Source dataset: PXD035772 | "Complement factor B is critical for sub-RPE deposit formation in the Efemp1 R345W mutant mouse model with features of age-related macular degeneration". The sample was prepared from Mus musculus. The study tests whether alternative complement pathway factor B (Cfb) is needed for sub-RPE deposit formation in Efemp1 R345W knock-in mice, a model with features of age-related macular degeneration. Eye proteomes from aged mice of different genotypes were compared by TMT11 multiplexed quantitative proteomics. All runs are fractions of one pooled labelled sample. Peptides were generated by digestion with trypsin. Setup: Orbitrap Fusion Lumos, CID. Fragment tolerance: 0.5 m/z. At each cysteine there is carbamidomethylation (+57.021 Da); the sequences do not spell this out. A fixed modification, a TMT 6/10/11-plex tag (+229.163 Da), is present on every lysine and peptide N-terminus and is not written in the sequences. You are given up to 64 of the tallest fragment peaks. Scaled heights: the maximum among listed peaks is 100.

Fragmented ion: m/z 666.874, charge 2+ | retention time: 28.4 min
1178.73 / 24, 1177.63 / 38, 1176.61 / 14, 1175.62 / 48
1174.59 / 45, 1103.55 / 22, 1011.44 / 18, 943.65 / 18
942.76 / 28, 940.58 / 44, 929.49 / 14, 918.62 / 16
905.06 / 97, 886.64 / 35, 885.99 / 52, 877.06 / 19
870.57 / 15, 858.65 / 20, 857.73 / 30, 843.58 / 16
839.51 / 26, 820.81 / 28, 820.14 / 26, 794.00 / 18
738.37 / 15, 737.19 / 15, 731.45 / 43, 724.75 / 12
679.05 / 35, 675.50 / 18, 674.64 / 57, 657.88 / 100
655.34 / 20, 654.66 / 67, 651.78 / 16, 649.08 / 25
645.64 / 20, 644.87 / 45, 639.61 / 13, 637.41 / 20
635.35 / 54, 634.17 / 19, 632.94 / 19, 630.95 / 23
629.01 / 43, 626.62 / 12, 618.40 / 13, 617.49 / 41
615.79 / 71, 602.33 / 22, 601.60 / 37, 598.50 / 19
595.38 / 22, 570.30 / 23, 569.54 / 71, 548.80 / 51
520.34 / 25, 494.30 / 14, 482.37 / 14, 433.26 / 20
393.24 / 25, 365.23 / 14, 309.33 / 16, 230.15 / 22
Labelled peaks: 637.41 y(4), 839.51 y(6) +TT, 940.58 y(7) +T, 393.24 b(1) +Y, 494.30 b(2) +T, 595.38 b(3) +T, 870.57 b(6) +TSS, 365.23 a(1), 657.88 parent-18(2+)
Proposed sequence: YTTTSSSK, probability 90%
PTMs: only the fixed ones; Calculated mass: 1331.7338 Da; Share of listed intensity explained: 15%; Cleavages seen: 5 of 7; Source protein: Keratin, type II cytoskeletal 6A (Krt6a, P50446); Residues: 541-548; Taxon: Mus musculus